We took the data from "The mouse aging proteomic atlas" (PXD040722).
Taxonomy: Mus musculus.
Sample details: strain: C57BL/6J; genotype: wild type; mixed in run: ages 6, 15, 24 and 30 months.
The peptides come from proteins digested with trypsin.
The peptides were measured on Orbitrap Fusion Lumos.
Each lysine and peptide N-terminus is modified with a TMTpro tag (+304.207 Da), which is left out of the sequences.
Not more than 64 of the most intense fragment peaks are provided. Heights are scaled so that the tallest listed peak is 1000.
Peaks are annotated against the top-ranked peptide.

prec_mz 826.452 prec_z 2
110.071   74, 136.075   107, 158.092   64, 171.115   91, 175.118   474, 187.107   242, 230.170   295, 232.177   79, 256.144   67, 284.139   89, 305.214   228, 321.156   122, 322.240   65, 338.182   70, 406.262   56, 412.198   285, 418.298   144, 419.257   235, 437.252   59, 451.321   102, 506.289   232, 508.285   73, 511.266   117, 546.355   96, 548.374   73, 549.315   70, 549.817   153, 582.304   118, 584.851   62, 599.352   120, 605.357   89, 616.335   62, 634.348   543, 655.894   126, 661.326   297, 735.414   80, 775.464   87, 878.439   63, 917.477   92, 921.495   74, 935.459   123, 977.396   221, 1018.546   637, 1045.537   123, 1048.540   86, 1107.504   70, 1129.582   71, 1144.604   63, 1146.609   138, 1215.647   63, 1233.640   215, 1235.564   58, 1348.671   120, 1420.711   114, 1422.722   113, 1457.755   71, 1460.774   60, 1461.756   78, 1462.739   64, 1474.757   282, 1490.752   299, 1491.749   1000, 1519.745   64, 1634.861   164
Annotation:
175.118,y1
338.182,y2
437.252,y3
508.285,y4
735.414,y6
921.495,y7
1018.546,y8
1146.609,y9
1233.640,y10
419.257,b1
506.289,b2
634.348,b3
917.477,b5
1045.537,b6
1144.604,b7
1215.647,b8
158.092,y1-NH3
321.156,y2-NH3
1129.582,y9-NH3
616.335,b3-H2O
412.198,int. QPW
511.266,int. PWQV
582.304,int. PWQVA
136.075,Y immonium
305.214,cleaved tag
Interpretation: NSQPWQVAVYR
Confidence in the match: 0.99
Share of listed intensity explained: 44%
Bonds covered: 10 of 10
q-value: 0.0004
Measured neutral mass: 1650.889 Da